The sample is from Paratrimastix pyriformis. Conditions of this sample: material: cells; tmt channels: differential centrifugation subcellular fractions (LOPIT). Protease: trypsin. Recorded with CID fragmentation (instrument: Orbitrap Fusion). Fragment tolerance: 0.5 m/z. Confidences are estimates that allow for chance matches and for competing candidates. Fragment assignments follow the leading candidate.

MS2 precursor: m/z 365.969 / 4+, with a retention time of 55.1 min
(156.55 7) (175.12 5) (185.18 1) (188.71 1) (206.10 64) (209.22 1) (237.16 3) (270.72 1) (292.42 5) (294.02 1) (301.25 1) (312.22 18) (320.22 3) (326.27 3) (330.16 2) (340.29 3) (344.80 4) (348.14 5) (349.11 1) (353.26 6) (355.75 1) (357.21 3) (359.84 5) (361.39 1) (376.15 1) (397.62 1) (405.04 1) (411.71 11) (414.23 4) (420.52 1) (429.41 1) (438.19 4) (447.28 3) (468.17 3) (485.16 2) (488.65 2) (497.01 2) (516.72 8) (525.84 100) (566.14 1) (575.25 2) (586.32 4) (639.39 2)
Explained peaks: y2(2+) 156.55, y1 175.12, y3(2+) 206.10, y2 312.22, b6(2+) 411.71, b2 414.23, y7(2+) 438.19, b3 485.16, y8(2+) 488.65, b8-18(2+) 516.72, b8(2+) 525.84, b4 586.32
Candidate: [TMT6plex]-AIATHVIDVHR [0.99]
Elemental formula: C62[13C]4H110N19[15N]O17; Calculated monoisotopic mass: 1459.8462 Da; Cleavages seen: 7 of 10; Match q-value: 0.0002; Source protein: DNA replication licensing factor MCM5 (PAPYR_8296, A0ABQ8UGL9); Position in protein: 310-320; Order not shown by the fragments: A1-I2, H5-V6, I7-D8